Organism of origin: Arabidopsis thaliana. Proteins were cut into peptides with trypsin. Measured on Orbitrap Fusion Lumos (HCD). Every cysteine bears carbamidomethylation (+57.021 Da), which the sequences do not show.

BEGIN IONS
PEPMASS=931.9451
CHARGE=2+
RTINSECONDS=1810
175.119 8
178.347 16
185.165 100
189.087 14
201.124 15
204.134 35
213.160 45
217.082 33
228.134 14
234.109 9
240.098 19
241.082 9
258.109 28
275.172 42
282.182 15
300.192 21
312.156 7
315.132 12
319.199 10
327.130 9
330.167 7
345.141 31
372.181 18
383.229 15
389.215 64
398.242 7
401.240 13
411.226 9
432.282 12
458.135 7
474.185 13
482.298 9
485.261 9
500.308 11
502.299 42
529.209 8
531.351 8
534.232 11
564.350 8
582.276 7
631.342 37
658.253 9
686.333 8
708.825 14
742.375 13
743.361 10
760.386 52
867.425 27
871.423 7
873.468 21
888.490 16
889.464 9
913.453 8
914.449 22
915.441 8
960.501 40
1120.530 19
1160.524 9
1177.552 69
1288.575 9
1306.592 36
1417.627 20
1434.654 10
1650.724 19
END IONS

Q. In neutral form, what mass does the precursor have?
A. The neutral mass is 1861.876 Da, from (m/z − 1.00728) × 2.

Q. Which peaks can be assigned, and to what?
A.
185.165,a2
189.087,internal SE-CO
201.124,internal IS
204.134,y2
213.160,b2
217.082,internal SE
228.134,internal LN
240.098,internal EQ-H2O
258.109,internal EQ
275.172,y3
282.182,b3-H2O
300.192,b3
312.156,internal ISE-H2O
315.132,internal QEG
327.130,internal SEQ-H2O
330.167,internal ISE
345.141,internal SEQ
389.215,y4
411.226,b4-H2O
474.185,internal SEQE
485.261,internal IEEL
502.299,y5
631.342,y6
686.333,b6
708.825,y13-H2O(2+)
742.375,y7-H2O
743.361,b7
760.386,y7
873.468,y8
960.501,y9
1120.530,y10
1160.524,y11-NH3
1177.552,y11
1288.575,y12-H2O
1306.592,y12
1417.627,y13-NH3
1434.654,y13
1650.724,y15

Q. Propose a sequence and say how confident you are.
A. VISEQEGCSIEELNAGK
Probability correct: 0.99

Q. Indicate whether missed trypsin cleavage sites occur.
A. No.

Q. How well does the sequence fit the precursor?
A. The m/z should be 931.9437 in theory, so the error is +1.6 ppm.